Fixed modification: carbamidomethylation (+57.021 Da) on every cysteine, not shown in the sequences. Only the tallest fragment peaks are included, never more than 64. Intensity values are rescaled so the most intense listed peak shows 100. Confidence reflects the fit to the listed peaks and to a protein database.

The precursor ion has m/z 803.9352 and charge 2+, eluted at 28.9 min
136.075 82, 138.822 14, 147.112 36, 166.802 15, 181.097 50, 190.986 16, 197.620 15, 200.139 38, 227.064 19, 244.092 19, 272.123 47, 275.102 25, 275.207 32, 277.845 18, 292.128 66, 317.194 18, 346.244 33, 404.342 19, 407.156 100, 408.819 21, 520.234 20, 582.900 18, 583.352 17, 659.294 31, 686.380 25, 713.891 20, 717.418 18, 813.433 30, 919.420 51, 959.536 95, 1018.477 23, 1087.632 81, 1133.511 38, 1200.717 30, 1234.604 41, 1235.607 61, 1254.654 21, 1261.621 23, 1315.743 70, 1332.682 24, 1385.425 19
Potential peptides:
1) YQDIKLEELEAKK, very high, 99%
Mods: none | Molecular formula: C72H119N17O24 | Theoretical neutral mass: 1605.8614 Da | Precursor error: -3.4 ppm | Share of listed intensity explained: 55% | Bonds covered: 8 of 12 | Stretches of unproven order: Y1-Q2, L6-E7, E8-E10
What each peak is:
- 407.156: b3
- 959.536: y8
- 136.075: imm(Y)
- 1087.632: y9
- 1315.743: y11
- 292.128: b2
- 200.139: int. AK
- 147.112: y1
- 346.244: y3
- 275.207: y2
- 1200.717: y10
- 275.102: b2-NH3
- 1261.621: b10
- 713.891: y12-NH3++
- 520.234: b4
- 244.092: int. QD
- 717.418: y6

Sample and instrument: Organism(s): Flavobacterium johnsoniae UW101. Sample details: strain: UW101; extract: SDS-PAGE gel bands, trypsin digest. Proteins were digested with trypsin. Instrument = Orbitrap Fusion Lumos.